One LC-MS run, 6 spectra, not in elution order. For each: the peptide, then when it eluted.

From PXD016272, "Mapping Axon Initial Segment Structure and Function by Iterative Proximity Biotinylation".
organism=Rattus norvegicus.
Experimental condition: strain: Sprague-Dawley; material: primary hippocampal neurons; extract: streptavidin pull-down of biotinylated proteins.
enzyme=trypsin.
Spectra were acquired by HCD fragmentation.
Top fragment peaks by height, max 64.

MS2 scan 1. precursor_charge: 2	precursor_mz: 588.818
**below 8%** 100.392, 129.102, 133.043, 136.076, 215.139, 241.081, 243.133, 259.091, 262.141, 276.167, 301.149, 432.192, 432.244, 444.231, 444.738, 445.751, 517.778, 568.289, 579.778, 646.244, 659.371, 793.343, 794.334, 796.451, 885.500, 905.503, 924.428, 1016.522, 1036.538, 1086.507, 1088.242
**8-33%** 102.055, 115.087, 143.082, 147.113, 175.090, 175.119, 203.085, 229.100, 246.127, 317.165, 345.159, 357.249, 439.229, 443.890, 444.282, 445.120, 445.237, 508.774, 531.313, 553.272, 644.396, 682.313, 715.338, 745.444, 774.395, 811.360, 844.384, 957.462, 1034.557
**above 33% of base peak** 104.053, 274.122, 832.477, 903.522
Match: AAMASTLSSPLK 99%
Peaks accounted for: 104.053: immonium M, 115.087: a2, 129.102: y1-18, 143.082: b2, 147.113: y1, 175.090: internal-AM-28, 203.085: internal-AM, 215.139: internal-TL, 246.127: a3, 274.122: b3, 317.165: a4, 345.159: b4, 357.249: y3, 432.192: b5, 444.282: y4, 508.774: y10-18^2, 517.778: y10^2, 531.313: y5, 644.396: y6, 715.338: b8-18, 745.444: y7, 832.477: y8, 885.500: y9-18, 903.522: y9, 1034.557: y10
Probably mixed in: C(+57.02)LEDNLGIDK, charge 2, m/z 588.78; its peaks: 262.141: y2, 432.244: y4, 659.371: y6, 774.395: y7, 1016.522: y9
RT: 51.1 min

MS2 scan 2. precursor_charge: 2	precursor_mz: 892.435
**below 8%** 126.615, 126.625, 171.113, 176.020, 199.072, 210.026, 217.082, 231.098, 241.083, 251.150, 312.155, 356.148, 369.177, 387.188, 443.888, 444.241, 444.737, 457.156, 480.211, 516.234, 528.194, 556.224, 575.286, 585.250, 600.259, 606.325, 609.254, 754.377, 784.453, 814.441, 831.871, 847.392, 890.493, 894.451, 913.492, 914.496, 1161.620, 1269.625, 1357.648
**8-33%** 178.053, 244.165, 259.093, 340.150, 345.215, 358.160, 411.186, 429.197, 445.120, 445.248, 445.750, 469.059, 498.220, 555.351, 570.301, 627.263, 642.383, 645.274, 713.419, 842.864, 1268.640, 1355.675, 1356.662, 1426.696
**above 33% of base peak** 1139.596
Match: EEVASEPEEAASPITPK 99%
Peaks accounted for: 171.113: internal-VA, 199.072: internal-SE-18, 217.082: internal-SE, 231.098: a2, 241.083: b2-18, 244.165: y2, 259.093: b2, 340.150: b3-18, 345.215: y3, 356.148: internal-EPE, 358.160: b3, 387.188: internal-EVAS, 411.186: b4-18, 429.197: b4, 498.220: b5-18, 516.234: b5, 555.351: y5, 570.301: y11^2, 585.250: internal-PEEAAS, 627.263: b6-18, 642.383: y6, 645.274: b6, 713.419: y7, 754.377: y15-18^2, 784.453: y8, 913.492: y9, 914.496: y9 13C, 1139.596: y11, 1268.640: y12, 1355.675: y13, 1426.696: y14
RT: 50.9 min

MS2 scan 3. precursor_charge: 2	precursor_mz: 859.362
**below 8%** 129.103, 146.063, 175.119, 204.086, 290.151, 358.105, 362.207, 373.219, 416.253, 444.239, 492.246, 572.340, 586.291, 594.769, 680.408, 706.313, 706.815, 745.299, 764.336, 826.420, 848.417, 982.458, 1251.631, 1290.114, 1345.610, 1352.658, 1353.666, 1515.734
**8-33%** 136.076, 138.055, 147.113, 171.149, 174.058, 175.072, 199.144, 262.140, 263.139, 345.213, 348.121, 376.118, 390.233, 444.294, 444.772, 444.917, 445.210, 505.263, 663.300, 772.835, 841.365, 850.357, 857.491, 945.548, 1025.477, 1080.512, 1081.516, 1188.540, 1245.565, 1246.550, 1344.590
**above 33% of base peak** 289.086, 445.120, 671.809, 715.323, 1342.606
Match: (+42.01)-MDSPGYNC(+57.02)FVDKDK 99%
Peaks accounted for: 129.103: y1-18, 136.076: immonium Y, 146.063: a1, 147.113: y1, 174.058: b1, 262.140: y2, 289.086: b2, 348.121: a3, 358.105: b3-18, 376.118: b3, 390.233: y3, 505.263: y4, 594.769: y9^2, 663.300: y11-17^2, 671.809: y11^2, 706.313: y12-18^2, 706.815: y12-17^2, 715.323: y12^2, 764.336: y13-17^2, 772.835: y13^2, 850.357: precursor-18^2, 1025.477: y8, 1188.540: y9, 1245.565: y10, 1342.606: y11
RT: 58.8 min

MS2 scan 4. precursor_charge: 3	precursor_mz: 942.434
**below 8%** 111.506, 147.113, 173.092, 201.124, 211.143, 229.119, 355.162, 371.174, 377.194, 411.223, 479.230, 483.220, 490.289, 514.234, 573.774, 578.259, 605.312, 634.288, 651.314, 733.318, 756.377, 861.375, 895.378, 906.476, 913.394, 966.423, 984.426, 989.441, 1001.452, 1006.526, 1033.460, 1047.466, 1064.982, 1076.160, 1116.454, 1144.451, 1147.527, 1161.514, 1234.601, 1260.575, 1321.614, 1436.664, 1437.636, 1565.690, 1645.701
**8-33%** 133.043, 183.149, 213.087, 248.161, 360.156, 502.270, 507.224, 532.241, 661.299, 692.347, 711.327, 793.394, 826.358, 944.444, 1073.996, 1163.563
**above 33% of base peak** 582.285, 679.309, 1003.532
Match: ATPDFFPEQQVEDSAC(+57.02)PITSDLETK 99%
Peaks accounted for: 133.043: immonium C(cam), 147.113: y1, 173.092: b2, 183.149: internal-PI-28, 201.124: internal-VE-28, 211.143: internal-PI, 213.087: internal-PD, 229.119: internal-VE, 248.161: y2, 355.162: internal-PEQ, 360.156: internal-PDF, 371.174: internal-C(+57.02)PI, 483.220: internal-PEQQ, 490.289: y4, 502.270: y9^2, 507.224: internal-PDFF, 514.234: b5-18, 532.241: b5, 573.774: y10-17^2, 582.285: y10^2, 605.312: y5, 651.314: a6, 661.299: b6-18, 679.309: b6, 692.347: y6, 711.327: internal-PEQQVE, 733.318: internal-PDFFPE, 793.394: y7, 906.476: y8, 1003.532: y9, 1033.460: b9, 1064.982: y19-18^2, 1073.996: y19^2, 1147.527: y20^2, 1161.514: b10, 1163.563: y10, 1234.601: y11, 1436.664: y13, 1565.690: y14, 1645.701: b15-17
RT: 79.3 min

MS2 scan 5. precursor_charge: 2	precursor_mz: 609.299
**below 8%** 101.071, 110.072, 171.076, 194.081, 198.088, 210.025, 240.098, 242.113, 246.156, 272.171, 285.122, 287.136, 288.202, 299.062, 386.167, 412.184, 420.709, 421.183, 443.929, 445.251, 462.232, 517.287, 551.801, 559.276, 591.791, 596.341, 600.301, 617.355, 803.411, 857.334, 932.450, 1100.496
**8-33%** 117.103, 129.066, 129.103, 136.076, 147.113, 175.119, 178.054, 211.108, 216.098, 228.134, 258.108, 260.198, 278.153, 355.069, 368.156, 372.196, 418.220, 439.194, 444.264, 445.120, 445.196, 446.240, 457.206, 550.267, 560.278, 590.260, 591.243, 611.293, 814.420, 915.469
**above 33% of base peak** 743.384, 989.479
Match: AGSSTAPEVGWR 99%
Peaks accounted for: 101.071: a2, 129.066: b2, 175.119: y1, 198.088: b3-18, 216.098: b3, 285.122: b4-18, 372.196: y6^2, 386.167: b5-18, 418.220: y3, 457.206: b6-18, 517.287: y4, 743.384: y6, 814.420: y7, 915.469: y8
RT: 44.4 min

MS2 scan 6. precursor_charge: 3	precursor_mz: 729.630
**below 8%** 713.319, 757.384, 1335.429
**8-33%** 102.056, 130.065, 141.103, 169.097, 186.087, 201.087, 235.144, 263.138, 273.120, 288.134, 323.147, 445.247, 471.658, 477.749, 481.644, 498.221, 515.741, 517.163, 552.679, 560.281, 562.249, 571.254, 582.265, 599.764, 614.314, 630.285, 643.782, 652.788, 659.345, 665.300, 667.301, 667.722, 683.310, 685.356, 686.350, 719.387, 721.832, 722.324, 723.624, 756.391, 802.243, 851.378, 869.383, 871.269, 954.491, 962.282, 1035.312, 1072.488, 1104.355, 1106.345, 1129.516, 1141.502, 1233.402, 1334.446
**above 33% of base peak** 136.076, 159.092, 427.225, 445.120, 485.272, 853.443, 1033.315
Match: (+42.01)-MDSHC(+57.02)EC(+57.02)AAETPAAEPPSGK 99%
Peaks accounted for: 102.056: immonium E, 141.103: internal-PA-28, 169.097: internal-PA, 201.087: internal-AE, 427.225: y9^2, 477.749: y10^2, 481.644: b7^2, 485.272: y5, 517.163: b8^2, 552.679: b9^2, 614.314: y6, 667.722: b11^2, 685.356: y7, 723.624: precursor-18^3, 756.391: y8, 802.243: b6, 853.443: y9, 954.491: y10, 962.282: b7, 1033.315: b8, 1104.355: b9, 1233.402: b10, 1334.446: b11
RT: 47.5 min